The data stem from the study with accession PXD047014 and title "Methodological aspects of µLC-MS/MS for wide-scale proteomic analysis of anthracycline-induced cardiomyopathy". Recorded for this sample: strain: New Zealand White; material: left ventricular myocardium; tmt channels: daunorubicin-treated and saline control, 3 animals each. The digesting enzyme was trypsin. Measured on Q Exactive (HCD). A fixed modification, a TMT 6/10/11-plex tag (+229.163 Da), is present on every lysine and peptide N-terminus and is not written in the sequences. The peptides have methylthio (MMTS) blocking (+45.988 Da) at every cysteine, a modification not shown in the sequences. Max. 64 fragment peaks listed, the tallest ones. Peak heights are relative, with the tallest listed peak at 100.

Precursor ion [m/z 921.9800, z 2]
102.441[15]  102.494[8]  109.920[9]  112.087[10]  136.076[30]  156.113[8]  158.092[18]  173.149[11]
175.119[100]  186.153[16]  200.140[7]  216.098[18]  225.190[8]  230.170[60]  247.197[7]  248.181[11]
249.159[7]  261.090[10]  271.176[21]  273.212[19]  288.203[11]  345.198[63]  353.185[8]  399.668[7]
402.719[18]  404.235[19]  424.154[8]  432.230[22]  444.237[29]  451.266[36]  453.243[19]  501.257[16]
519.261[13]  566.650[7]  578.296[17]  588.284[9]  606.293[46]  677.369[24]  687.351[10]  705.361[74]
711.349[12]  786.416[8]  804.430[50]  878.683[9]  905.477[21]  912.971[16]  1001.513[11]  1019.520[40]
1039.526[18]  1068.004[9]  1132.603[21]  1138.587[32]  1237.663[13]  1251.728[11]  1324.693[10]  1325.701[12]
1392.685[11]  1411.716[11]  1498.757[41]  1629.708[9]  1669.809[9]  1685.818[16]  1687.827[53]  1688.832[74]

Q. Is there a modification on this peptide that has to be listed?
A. No reportable modification.

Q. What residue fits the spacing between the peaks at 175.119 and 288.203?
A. Delta = 113.084; match: leucine or isoleucine (L/I) (residue mass 113.084).

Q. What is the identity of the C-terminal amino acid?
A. Residue: arginine (R).

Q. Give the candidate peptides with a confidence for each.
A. DSSSVVTNIMEYLR - 0.99

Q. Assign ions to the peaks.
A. y(1) = 175.119 | b(5) = 705.361 | b(1) = 345.198 | whole tag = 230.170 | b(6) = 804.430 | b(4) = 606.293 | y(13) = 1498.757 | b(8) = 1019.520 | y(3) = 451.266 | y(9) = 1138.587 | immonium Y = 136.076 | a(5) = 677.369 | b(2) = 432.230 | y(2)-NH3 = 271.176 | b(7) = 905.477 | b(9) = 1132.603 | a(2) = 404.235 | internal TN = 216.098 | y(1)-NH3 = 158.092 | y(8) = 1039.526 | a(4) = 578.296 | parent-H2O++ = 912.971 | y(10) = 1237.663 | b(3) = 519.261 | y(11) isotope = 1325.701 | y(5) = 711.349 | b(8)-H2O = 1001.513 | y(12) = 1411.716 | y(2) = 288.203 | b(11) = 1392.685 | immonium R-NH3 = 112.087 | internal ME = 261.090 | b(5)-H2O = 687.351 | y(11) = 1324.693 | b(4)-H2O = 588.284 | b(6)-H2O = 786.416 | internal MEY = 424.154

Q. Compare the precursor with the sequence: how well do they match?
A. The expected m/z is 921.9771, making the error +3.2 ppm.